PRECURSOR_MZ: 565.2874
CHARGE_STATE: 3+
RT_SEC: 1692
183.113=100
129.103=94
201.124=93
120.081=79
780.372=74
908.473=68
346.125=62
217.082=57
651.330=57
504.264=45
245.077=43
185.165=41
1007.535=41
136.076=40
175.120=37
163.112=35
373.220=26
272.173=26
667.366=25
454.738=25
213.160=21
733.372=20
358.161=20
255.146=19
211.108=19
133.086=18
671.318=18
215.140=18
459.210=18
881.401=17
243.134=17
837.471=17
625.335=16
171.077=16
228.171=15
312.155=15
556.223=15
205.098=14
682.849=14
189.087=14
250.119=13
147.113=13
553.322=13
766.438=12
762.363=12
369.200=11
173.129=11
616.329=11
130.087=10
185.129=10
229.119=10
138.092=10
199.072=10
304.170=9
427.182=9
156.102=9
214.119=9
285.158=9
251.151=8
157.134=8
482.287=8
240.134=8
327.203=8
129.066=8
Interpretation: EVTDEIVKEFMTPR (prob. 99%)
Mods: none | Formula: C74H120N18O25S | Precursor error: +0.6 ppm | Source protein: Tryptophan--tRNA ligase, cytoplasmic (WARS1, P23381) | Order not shown by the fragments: E1-V2, E5-I6
Peak labels: 120.081 = imm(F), 175.120 = y1, 185.165 = internal-IV-CO, 189.087 = internal-TD-CO, 199.072 = internal-TD-H2O, 201.124 = a2, 211.108 = b2-H2O, 213.160 = internal-IV, 215.140 = internal-EI-CO, 217.082 = internal-TD, 228.171 = internal-VK, 229.119 = b2, 243.134 = internal-EI, 245.077 = internal-DE, 255.146 = y2-NH3, 272.173 = y2, 312.155 = b3-H2O, 346.125 = internal-TDE, 358.161 = internal-DEI, 373.220 = y3, 427.182 = b4-H2O, 454.738 = y7²⁺, 459.210 = internal-TDEI, 504.264 = y4, 556.223 = b5-H2O, 616.329 = y10-H2O²⁺, 625.335 = y10²⁺, 651.330 = y5, 682.849 = y11²⁺, 733.372 = y12²⁺, 762.363 = y6-H2O, 780.372 = y6, 908.473 = y7, 1007.535 = y8

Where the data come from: The biological source of the sample is Homo sapiens. Experimental condition: strain: Panc-1; material: pancreatic ductal adenocarcinoma cells; treatment: pull-down with bait Flag-PAI-1; extract: anti-Flag immunoprecipitate. Proteins were digested with trypsin. Spectra from Q Exactive Plus, fragmentation method HCD.